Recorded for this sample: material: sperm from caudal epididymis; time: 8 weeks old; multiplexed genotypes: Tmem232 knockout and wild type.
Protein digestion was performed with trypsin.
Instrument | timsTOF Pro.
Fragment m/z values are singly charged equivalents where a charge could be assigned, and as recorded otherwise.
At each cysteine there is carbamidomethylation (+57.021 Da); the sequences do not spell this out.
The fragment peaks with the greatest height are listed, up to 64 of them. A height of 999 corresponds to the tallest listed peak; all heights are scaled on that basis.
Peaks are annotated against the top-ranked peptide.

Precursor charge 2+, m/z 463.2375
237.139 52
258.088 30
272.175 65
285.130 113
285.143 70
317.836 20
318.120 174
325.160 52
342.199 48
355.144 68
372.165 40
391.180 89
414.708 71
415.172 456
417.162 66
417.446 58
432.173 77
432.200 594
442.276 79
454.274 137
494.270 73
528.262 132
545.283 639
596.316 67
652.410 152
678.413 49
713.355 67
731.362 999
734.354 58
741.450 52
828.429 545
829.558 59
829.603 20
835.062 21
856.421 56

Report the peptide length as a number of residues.
Residue count: 7.

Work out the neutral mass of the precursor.
924.460 Da, where the mass equals 2 times (m/z − 1.00728).

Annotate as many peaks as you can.
ion	m/z
y3	432.200
y4	545.283
y5	731.362
y6	828.429
y6++	414.708
b4	494.270
y2-NH3	318.120
y3-NH3	415.172
y4-NH3	528.262
int. PC	258.088

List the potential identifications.
PPWIPCR
Posterior probability: 95%

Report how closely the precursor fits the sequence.
Since the calculated m/z is 463.2393, the error works out to -3.8 ppm.

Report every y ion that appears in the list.
y3, y4, y5 and y6.